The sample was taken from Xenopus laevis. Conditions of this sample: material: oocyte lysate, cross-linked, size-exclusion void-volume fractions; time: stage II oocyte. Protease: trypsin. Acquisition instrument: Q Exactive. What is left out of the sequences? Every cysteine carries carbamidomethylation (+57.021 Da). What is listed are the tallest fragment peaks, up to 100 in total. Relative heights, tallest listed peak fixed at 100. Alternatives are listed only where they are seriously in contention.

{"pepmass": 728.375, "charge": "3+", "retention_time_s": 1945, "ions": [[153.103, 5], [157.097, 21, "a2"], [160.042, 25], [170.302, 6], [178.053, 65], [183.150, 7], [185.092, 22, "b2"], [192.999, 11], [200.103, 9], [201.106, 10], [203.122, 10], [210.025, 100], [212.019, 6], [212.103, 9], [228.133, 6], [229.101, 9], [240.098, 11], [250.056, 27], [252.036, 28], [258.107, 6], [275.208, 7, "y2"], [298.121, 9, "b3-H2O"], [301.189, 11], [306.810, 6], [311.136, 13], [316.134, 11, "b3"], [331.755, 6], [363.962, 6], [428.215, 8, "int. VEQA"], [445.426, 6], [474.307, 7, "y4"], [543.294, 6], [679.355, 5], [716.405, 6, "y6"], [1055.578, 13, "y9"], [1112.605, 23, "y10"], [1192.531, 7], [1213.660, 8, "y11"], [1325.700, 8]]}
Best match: SPMVEQAVQTGPLENQAQKK
Match probability: 90%
Modifications: none
Theoretical neutral mass: 2182.1052 Da
Bonds covered: 8 of 19
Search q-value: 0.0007